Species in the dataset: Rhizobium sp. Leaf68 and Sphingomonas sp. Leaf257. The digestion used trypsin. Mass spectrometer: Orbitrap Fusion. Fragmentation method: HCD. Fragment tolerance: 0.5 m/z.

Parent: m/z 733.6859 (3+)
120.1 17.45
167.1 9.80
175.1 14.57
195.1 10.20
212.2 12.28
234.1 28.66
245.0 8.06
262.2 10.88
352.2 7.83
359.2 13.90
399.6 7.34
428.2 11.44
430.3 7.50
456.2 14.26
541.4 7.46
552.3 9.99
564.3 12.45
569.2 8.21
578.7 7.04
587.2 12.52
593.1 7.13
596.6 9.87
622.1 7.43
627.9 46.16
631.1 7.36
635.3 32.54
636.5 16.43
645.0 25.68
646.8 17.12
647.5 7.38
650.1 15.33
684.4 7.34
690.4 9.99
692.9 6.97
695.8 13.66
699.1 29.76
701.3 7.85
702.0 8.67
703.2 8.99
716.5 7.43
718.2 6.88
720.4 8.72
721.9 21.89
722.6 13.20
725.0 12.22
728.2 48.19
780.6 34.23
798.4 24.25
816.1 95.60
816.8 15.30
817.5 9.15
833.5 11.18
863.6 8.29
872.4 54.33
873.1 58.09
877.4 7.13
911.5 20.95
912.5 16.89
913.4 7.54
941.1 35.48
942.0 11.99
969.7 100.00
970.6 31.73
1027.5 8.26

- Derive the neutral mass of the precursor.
  In daltons, 2198.036, from (m/z − 1.00728) × 3.

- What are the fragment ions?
  175.1: y1
564.3: y4
635.3: y5
798.4: y6
911.5: y7
699.1: y11++
780.6: y12++
816.1: y13++
872.4: y14++
941.1: y15++
627.9: y15+++
969.7: y16++
646.8: y16+++
695.8: y17+++
262.2: b2
456.2: b4
569.2: b5
587.2: b10++
645.0: b11++
701.3: b12++
863.6: y14-H2O++
552.3: b5-NH3
234.1: a2
428.2: a4
541.4: a5
120.1: Imm-F

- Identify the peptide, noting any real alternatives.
  NFGHLAYRVDDIYATC[Carbamidomethyl]QR
P(correct): 99%

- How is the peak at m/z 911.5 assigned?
  The signal at m/z 911.5 corresponds to y7, namely the last 7 residues (IYATCQR), charge 1+.

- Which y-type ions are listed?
  y1, y4, y5, y6, y7, y11, y12, y13, y14, y15, y16 and y17.